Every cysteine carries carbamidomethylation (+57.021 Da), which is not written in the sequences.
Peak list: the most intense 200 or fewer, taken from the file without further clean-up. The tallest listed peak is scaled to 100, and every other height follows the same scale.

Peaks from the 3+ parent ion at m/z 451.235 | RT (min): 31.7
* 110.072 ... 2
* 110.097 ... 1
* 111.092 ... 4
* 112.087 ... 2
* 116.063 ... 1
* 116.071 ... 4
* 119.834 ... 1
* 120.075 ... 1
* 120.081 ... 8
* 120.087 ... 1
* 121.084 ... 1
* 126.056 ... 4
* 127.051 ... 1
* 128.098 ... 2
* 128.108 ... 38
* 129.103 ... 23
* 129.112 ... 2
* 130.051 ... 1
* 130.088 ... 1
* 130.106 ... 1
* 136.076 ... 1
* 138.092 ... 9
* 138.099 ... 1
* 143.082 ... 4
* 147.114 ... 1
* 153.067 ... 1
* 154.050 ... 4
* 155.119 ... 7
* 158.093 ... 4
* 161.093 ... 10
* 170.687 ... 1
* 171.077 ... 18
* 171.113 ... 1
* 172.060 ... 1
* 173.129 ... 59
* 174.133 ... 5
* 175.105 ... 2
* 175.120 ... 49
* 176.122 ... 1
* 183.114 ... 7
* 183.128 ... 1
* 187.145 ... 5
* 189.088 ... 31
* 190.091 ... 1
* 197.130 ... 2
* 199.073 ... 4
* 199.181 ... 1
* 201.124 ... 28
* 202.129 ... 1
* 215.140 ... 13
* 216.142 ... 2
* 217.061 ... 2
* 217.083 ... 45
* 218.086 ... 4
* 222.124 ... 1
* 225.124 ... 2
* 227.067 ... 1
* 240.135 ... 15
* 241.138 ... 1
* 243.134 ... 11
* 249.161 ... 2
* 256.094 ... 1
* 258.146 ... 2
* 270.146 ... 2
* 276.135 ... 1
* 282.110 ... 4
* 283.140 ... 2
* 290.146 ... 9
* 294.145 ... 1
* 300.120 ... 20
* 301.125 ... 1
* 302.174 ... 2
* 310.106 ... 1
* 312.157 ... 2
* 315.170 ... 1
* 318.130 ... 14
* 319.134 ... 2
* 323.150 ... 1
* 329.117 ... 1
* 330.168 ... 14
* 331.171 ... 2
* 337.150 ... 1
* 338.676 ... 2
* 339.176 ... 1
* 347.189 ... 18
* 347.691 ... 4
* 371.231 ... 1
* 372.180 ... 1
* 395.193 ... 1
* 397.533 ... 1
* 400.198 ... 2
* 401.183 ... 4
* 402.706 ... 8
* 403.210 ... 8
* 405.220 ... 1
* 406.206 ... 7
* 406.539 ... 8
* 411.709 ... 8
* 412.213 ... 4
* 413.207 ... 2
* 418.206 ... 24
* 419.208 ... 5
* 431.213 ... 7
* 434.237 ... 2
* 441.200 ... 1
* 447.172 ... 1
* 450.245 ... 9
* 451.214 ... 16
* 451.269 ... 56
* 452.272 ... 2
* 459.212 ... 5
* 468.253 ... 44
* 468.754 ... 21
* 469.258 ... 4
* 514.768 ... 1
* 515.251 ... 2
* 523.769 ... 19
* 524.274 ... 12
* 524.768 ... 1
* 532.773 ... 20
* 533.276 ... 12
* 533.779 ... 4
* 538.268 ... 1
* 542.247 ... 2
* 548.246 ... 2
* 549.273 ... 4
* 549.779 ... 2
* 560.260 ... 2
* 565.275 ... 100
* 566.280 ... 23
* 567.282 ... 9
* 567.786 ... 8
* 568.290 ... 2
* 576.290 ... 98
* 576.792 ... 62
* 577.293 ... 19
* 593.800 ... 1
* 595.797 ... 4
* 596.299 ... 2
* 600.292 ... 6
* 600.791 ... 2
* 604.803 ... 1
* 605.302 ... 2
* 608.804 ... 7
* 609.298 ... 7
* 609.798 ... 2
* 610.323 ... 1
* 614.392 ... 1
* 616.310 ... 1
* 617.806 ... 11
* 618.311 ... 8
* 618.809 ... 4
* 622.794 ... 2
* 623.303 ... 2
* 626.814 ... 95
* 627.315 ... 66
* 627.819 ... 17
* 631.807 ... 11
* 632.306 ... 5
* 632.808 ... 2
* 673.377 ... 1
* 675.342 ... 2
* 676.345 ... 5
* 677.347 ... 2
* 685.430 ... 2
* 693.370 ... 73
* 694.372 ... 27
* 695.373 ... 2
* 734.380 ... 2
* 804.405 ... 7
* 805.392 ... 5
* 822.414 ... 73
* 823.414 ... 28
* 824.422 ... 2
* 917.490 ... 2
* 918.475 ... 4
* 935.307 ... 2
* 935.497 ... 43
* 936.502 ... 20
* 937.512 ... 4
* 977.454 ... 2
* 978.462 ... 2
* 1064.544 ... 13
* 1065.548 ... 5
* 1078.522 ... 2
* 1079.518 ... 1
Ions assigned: y1 +R (175.120), y2 +D (290.146), y3 +Q (418.206), y4 +F (565.275), y4++ (283.140), y5 +K (693.370), y5++ (347.189), y6 +E (822.414), y6++ (411.709), y7 +L (935.497), y7++ (468.253), y8 +E (1064.544), y8++ (532.773), y9++ +S (576.290), y10++ +T (626.814), b2 +VT (201.124), y1-NH3 (158.093), y3-H2O (400.198), y3-NH3 (401.183), y4-NH3 (548.246), y5-NH3 (676.345), y5-NH3++ (338.676), y6-H2O (804.405), y6-NH3 (805.392), y6-H2O++ (402.706), y7-H2O (917.490), y7-NH3 (918.475), y8-H2O++ (523.769), y10-H2O++ (617.806), b2-H2O (183.114), b3-H2O (270.146), a2 (173.129), int(TS-CO) (161.093), int(TS-H2O) (171.077), int(TS) (189.088), int(SE-H2O) (199.073), int(EL-CO) (215.140), int(SE) (217.083), int(EL-H2O) (225.124), int(EK-H2O) (240.135), int(EL) (243.134), int(EK) (258.146), int(FQ) (276.135), int(TSE-H2O) (300.120), int(SEL-H2O) (312.157), int(TSE) (318.130), int(SEL) (330.168), int(LEK) (371.231), int(ELE) (372.180), int(TSEL) (431.213), int(SELE) (459.212), int(EKFQ) (533.276), R-NH3 immonium (112.087), F immonium (120.081), F immonium isotope (121.084), a2 isotope (174.133), y1 isotope (176.122), int(TS) isotope (190.091), b2 isotope (202.129), int(EL-CO) isotope (216.142), int(SE) isotope (218.086), int(EK-H2O) isotope (241.138), int(TSE-H2O) isotope (301.125), int(TSE) isotope (319.134), int(SEL) isotope (331.171), y5-NH3++ isotope (339.176), y5++ isotope (347.691), y6-H2O++ isotope (403.210), y6++ isotope (412.213), y3 isotope (419.208), y7++ isotope (468.754), y7++ 2nd isotope (469.258), y8-H2O++ isotope (524.274), y4 isotope (566.280), y4 2nd isotope (567.282), y4 3rd isotope (568.290), y9++ isotope (576.792), y9++ 2nd isotope (577.293), y10-H2O++ isotope (618.311), y10-H2O++ 2nd isotope (618.809), y10++ isotope (627.315), y10++ 2nd isotope (627.819), y5-NH3 isotope (677.347), y5 isotope (694.372), y5 2nd isotope (695.373), y6 isotope (823.414), y6 2nd isotope (824.422), y7 isotope (936.502), y7 2nd isotope (937.512), y8 isotope (1065.548)
Assignment: VTSELEKFQDR
P(correct): 99%
Backbone bonds with an ion: 10 of 10; From protein: Protein FAM136A (FAM136A, Q96C01); Measured neutral mass: 1350.683 Da

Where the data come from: Taxonomy: Homo sapiens. How were the ions fragmented? By HCD.